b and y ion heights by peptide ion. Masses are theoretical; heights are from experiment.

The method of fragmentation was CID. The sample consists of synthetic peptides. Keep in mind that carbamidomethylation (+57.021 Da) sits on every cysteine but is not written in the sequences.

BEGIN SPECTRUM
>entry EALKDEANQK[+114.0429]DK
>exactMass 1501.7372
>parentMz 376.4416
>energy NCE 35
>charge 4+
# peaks
(262.14, 5) y2
(273.14, 2) y6³⁺
(316.67, 2) y4²⁺
(343.67, 1) b6²⁺
(354.50, 28) y8³⁺
(397.20, 100) y9³⁺
(409.21, 53) y6²⁺
(434.89, 19) y10³⁺
(458.57, 2) y11³⁺
(473.73, 2) y7²⁺
(504.28, 4) y3
(531.25, 7) y8²⁺
END SPECTRUM

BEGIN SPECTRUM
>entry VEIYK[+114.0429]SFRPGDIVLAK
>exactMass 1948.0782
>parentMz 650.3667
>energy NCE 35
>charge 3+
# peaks
(229.12, 22) b2
(331.23, 1) y3
(342.20, 7) b3
(406.75, 3) y8²⁺
(430.30, 1) y4
(484.80, 10) y9²⁺
(491.26, 1) b7²⁺
(505.27, 3) b4
(543.39, 6) y5
(558.33, 16) y10²⁺
(569.31, 43) b8²⁺
(601.85, 23) y11²⁺
(617.83, 4) b9²⁺
(703.86, 1) b11²⁺
(715.43, 1) y7
(722.92, 24) y12²⁺
(747.40, 7) b5
(760.40, 2) b12²⁺
(804.45, 45) y13²⁺
(809.93, 2) b13²⁺
(812.49, 34) y8
(834.44, 3) b6
(860.99, 100) y14²⁺
(866.48, 2) b14²⁺
(901.99, 2) b15²⁺
(925.51, 26) y15²⁺
(981.50, 2) b7
END SPECTRUM

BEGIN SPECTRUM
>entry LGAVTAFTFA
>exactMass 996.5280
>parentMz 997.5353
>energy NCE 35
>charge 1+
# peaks
(442.27, 5) b5
(485.24, 5) y4
(513.30, 12) b6
(556.28, 5) y5
(657.32, 10) y6
(660.37, 32) b7
(756.39, 3) y7
(761.42, 46) b8
(827.43, 5) y8
(884.45, 17) y9
(908.49, 100) b9
END SPECTRUM

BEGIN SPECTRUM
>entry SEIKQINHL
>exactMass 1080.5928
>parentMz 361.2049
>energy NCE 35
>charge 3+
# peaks
(217.08, 19) b2
(330.17, 2) b3
(376.72, 6) y6²⁺
(383.20, 3) y3
(433.27, 100) y7²⁺
(475.76, 4) b8²⁺
(496.29, 3) y4
(497.79, 5) y8²⁺
(624.35, 1) y5
END SPECTRUM

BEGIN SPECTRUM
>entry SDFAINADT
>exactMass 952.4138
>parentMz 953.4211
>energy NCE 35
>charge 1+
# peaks
(350.13, 3) b3
(420.17, 5) y4
(421.17, 14) b4
(533.26, 9) y5
(534.26, 44) b5
(604.29, 5) y6
(648.30, 21) b6
(719.34, 98) b7
(751.36, 8) y7
(834.36, 100) b8
END SPECTRUM

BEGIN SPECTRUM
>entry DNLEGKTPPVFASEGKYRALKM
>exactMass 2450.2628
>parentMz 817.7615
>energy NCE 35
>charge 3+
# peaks
(230.08, 2) b2
(278.15, 4) y2
(343.16, 6) b3
(391.24, 2) y3
(428.21, 2) b8²⁺
(455.27, 6) y7²⁺
(462.27, 2) y4
(472.20, 7) b4
(476.74, 1) b9²⁺
(483.78, 9) y8²⁺
(529.23, 6) b5
(591.82, 6) y10²⁺
(599.81, 2) b11²⁺
(618.38, 6) y5
(627.34, 6) y11²⁺
(635.33, 6) b12²⁺
(657.32, 6) b6
(678.84, 4) b13²⁺
(700.87, 8) y12²⁺
(743.36, 29) b14²⁺
(750.41, 5) y13²⁺
(758.37, 21) b7
(771.88, 4) b15²⁺
(781.44, 18) y6
(798.93, 9) y14²⁺
(835.92, 1) b16²⁺
(847.46, 100) y15²⁺
(855.42, 2) b8
(897.98, 91) y16²⁺
(909.53, 6) y7
(917.45, 8) b17²⁺
(962.03, 24) y17²⁺
(966.56, 18) y8
(990.54, 94) y18²⁺
(995.51, 7) b18²⁺
(1031.02, 6) b19²⁺
(1051.54, 8) b10
(1055.06, 41) y19²⁺
(1087.57, 33) b20²⁺
(1095.60, 6) y9
(1111.60, 5) y20²⁺
(1151.61, 1) b21²⁺
(1182.63, 9) y10
(1198.61, 2) b11
(1253.67, 7) y11
(1269.65, 2) b12
(1400.74, 2) y12
(1485.72, 2) b14
(1693.91, 1) y15
END SPECTRUM

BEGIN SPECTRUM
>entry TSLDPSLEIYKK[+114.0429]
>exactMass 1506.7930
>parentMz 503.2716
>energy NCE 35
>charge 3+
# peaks
(189.09, 10) b2
(261.16, 6) y1
(276.66, 3) y3²⁺
(302.17, 1) b3
(333.20, 13) y4²⁺
(389.25, 14) y2
(397.72, 3) y5²⁺
(417.20, 16) b4
(454.27, 3) y6²⁺
(546.31, 77) y8²⁺
(552.31, 44) y3
(601.28, 8) b6
(603.82, 44) y9²⁺
(624.33, 1) b11²⁺
(660.36, 100) y10²⁺
(665.40, 23) y4
(703.88, 7) y11²⁺
(714.37, 11) b7
(794.44, 12) y5
(843.41, 20) b8
(907.52, 1) y6
(956.49, 2) b9
END SPECTRUM

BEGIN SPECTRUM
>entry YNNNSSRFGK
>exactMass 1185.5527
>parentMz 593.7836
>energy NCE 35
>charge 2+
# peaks
(204.13, 13) y2
(278.11, 45) b2
(341.19, 2) y6²⁺
(351.20, 34) y3
(392.16, 12) b3
(398.21, 7) y7²⁺
(455.23, 70) y8²⁺
(492.22, 2) b8²⁺
(506.20, 17) b4
(507.30, 23) y4
(512.25, 100) y9²⁺
(520.73, 6) b9²⁺
(681.37, 77) y6
(795.41, 49) y7
(836.36, 33) b7
(909.45, 71) y8
(983.43, 22) b8
(1023.50, 10) y9
(1040.45, 49) b9
END SPECTRUM

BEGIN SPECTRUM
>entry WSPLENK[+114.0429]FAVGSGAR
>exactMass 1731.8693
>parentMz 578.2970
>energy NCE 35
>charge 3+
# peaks
(246.16, 5) y2
(274.12, 21) b2
(303.18, 5) y3
(309.17, 2) y7²⁺
(382.71, 2) y8²⁺
(390.21, 15) y4
(447.23, 60) y5
(484.26, 4) b4
(485.24, 7) b7²⁺
(503.78, 4) y9²⁺
(546.30, 35) y6
(558.78, 10) b8²⁺
(560.80, 13) y10²⁺
(594.30, 10) b9²⁺
(613.30, 12) b5
(617.34, 22) y7
(625.32, 3) y11²⁺
(643.83, 14) b10²⁺
(672.34, 4) b11²⁺
(681.86, 4) y12²⁺
(715.86, 2) b12²⁺
(727.34, 9) b6
(730.39, 100) y13²⁺
(744.37, 1) b13²⁺
(764.40, 7) y8
(773.90, 9) y14²⁺
(779.89, 2) b14²⁺
(969.48, 1) b7
(1187.58, 1) b9
END SPECTRUM

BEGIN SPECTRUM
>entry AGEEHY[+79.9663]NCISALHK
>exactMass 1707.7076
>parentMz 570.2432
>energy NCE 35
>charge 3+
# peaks
(234.65, 1) y4²⁺
(258.11, 1) b3
(278.17, 2) y5²⁺
(284.17, 4) y2
(334.71, 1) y6²⁺
(387.15, 2) b4
(397.26, 4) y3
(414.72, 2) y7²⁺
(441.14, 7) b7²⁺
(468.29, 9) y4
(521.16, 38) b8²⁺
(524.21, 4) b5
(555.32, 100) y5
(593.26, 2) y9²⁺
(621.22, 4) b10²⁺
(656.74, 2) b11²⁺
(661.79, 6) y10²⁺
(668.41, 15) y6
(726.31, 4) y11²⁺
(767.24, 4) b6
(781.81, 16) b13²⁺
(790.83, 10) y12²⁺
(819.34, 5) y13²⁺
(828.44, 2) y7
(881.28, 4) b7
(1041.31, 11) b8
(1154.40, 1) b9
(1425.55, 1) b12
END SPECTRUM